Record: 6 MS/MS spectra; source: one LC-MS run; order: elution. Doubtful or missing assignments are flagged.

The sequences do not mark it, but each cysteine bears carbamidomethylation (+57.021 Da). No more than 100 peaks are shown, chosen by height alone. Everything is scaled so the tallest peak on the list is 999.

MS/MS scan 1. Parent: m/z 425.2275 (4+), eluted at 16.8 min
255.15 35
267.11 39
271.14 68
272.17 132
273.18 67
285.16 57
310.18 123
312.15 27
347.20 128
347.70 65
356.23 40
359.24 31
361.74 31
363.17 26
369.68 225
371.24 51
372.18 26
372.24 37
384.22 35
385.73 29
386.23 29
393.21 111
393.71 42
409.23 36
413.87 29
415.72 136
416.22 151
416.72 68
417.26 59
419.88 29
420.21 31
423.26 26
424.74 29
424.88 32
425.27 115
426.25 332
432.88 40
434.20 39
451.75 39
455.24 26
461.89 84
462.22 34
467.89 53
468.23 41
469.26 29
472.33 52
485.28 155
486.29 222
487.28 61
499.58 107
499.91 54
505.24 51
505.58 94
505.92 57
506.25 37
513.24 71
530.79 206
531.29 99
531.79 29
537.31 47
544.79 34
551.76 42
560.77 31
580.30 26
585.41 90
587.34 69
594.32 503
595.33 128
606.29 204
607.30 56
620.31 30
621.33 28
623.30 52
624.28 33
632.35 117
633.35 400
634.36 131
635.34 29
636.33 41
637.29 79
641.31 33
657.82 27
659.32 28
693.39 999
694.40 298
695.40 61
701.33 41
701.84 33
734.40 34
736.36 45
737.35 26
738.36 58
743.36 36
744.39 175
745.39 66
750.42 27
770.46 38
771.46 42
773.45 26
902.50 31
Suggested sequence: unknown

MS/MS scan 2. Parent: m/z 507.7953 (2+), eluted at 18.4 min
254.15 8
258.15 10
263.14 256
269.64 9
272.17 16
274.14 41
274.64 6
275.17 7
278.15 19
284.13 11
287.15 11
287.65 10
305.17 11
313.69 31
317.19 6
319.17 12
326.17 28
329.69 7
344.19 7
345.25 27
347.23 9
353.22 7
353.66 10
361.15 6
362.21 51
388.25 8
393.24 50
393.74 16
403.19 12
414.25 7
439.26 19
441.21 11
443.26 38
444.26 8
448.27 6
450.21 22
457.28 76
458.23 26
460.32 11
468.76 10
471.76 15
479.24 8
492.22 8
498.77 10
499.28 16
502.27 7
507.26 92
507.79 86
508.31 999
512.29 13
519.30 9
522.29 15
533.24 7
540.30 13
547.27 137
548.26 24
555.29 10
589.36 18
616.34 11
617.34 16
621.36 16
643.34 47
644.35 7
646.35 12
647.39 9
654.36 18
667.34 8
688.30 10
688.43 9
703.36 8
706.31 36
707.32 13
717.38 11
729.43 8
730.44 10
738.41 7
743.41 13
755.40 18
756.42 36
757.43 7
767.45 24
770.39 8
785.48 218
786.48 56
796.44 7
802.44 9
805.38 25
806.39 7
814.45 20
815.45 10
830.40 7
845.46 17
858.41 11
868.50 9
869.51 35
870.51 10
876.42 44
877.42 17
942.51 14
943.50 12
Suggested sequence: TQPVELTVK
Conf.: 80%
Alternative assignments: something unlisted (confidence 20%)
Fragment ions:
- 347.23: y3
- 460.32: y4
- 589.36: y5
- 688.43: y6
- 785.48: y7
- 393.24: y7++
- 457.28: y8++
- 555.29: b5
- 868.50: b8
- 448.27: y8-H2O++
- 499.28: precursor-NH3++
- 326.17: internal PVE
- 344.19: internal ELT
- 439.26: internal PVEL
- 540.30: internal PVELT
- 393.74: y7++ M+1
- 786.48: y7 M+1

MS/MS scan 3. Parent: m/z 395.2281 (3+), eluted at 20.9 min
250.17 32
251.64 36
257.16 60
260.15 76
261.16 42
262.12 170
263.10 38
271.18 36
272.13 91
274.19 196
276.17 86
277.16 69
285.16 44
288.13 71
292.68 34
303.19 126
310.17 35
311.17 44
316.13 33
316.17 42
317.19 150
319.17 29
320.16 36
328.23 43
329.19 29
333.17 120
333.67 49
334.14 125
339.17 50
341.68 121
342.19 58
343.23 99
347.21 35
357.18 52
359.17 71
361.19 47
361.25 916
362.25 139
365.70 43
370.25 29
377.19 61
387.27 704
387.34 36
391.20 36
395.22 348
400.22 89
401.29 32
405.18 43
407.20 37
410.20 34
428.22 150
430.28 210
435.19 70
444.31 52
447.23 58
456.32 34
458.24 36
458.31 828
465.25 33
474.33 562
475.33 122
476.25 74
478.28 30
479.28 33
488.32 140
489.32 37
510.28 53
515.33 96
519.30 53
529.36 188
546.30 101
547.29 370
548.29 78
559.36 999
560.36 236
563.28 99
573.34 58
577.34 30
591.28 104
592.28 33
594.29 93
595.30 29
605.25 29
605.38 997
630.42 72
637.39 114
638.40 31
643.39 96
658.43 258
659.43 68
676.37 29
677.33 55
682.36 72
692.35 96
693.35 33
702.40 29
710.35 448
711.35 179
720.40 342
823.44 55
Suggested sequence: unknown

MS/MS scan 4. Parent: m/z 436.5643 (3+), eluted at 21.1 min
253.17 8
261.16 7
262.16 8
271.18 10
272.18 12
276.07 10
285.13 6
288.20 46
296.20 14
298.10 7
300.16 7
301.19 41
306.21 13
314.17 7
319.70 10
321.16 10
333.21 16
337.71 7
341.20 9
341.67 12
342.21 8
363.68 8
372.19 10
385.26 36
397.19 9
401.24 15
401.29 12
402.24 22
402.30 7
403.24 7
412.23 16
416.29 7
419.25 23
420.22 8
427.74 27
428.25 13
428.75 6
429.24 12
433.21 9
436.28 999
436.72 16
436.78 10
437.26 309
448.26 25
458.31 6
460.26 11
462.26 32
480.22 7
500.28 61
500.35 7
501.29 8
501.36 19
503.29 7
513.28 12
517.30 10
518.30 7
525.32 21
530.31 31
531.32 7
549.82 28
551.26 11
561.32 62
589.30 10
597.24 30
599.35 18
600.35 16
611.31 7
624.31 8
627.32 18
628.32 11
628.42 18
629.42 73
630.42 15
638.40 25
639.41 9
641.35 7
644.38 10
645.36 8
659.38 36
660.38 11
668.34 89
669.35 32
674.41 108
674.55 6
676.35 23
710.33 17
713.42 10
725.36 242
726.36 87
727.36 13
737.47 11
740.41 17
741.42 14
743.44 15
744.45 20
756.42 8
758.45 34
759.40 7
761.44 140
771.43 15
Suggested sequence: unknown

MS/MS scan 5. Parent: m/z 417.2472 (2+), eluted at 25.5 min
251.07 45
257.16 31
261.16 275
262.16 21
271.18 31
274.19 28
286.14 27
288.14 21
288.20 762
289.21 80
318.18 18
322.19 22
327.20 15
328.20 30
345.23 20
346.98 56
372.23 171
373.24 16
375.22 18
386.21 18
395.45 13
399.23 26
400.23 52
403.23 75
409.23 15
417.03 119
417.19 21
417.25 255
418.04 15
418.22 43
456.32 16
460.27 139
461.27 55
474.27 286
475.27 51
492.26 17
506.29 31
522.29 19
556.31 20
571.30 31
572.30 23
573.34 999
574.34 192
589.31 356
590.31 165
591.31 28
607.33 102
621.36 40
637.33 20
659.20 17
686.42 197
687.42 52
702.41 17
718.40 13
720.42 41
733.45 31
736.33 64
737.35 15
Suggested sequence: FLVADLR
Conf.: 95%
Fragment ions:
- 288.20: y2
- 403.23: y3
- 474.27: y4
- 573.34: y5
- 686.42: y6
- 261.16: b2
- 271.18: y2-NH3
- 386.21: y3-NH3
- 556.31: y5-NH3
- 286.14: internal VAD
- 399.23: internal LVAD
- 262.16: b2 M+1
- 289.21: y2 M+1
- 475.27: y4 M+1
- 574.34: y5 M+1
- 687.42: y6 M+1

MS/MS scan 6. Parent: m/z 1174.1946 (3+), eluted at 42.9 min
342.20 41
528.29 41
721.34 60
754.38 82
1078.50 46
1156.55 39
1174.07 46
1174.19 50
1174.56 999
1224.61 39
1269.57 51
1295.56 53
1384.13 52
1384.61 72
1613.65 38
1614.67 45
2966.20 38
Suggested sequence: LLDWPEPPEFPTDEQLDGFTDSFAYFNDSK
Conf.: 60%
Alternative assignments: something unlisted (confidence 40%)
Fragment ions:
- 1078.50: y9
- 1613.65: y14
- 1384.13: y24++
- 342.20: b3
- 528.29: b4
- 754.38: b6
- 1224.61: b10

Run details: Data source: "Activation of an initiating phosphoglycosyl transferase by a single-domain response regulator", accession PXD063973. Derived from Myxococcus xanthus DK 1622. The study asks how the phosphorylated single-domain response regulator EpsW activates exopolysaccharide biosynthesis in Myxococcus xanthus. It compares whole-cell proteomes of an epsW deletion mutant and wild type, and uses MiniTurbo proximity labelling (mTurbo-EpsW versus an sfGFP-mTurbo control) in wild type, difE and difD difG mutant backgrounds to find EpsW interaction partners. The sample: strain: DK1622 background; material: cells. The proteins were cleaved with trypsin. Recorded with HCD fragmentation (instrument: Orbitrap Exploris 480).